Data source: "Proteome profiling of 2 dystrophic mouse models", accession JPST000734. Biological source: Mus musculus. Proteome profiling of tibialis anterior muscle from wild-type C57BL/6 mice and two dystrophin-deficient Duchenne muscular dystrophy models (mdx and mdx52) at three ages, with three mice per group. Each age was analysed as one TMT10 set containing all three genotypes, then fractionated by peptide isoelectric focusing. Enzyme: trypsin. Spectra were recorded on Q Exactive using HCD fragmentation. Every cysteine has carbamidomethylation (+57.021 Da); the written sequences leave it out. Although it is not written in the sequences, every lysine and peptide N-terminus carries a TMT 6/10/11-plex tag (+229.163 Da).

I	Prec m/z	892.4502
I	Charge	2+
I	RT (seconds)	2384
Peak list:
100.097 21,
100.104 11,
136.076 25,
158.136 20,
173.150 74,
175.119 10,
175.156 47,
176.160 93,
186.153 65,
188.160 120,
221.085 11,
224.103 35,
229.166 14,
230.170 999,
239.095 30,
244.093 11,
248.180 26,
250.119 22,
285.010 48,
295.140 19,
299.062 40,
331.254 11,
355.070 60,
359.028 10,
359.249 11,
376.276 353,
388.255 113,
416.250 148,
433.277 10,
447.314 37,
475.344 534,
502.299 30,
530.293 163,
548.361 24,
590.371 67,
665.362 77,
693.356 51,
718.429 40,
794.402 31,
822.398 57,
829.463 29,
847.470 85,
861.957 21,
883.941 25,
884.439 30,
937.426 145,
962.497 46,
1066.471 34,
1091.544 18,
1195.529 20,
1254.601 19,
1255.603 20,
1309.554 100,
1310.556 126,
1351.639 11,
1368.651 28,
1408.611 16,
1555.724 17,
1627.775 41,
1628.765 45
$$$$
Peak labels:
y1	376.276
y2	475.344
y3	590.371
y4	718.429
y5	847.470
y6	962.497
y7	1091.544
y8	1254.601
y9	1368.651
b1	416.250
b2	530.293
b3	693.356
b4	822.398
b5	937.426
b6	1066.471
b8	1309.554
b9	1408.611
y1-NH3	359.249
y5-H2O	829.463
a1	388.255
a2	502.299
a3	665.362
a4	794.402
prec-NH3++	883.941
int QD	244.093
immonium Y	136.076
tag ion	230.170
prec-NH3++ 13C	884.439
y8 13C	1255.603
b8 13C	1310.556
Proposed peptides:
  WNYEDEQDVK [near certain]
Chemical formula: C74[13C]8H120N16[15N]2O26; Calculated monoisotopic mass: 1782.8830 Da; Source protein: Neutral alpha-glucosidase C (Ganc, Q8BVW0); Location: 354-363; Protein's organism: Mus musculus; Precursor neutral mass: 1782.886 Da; Stretches of unproven order: none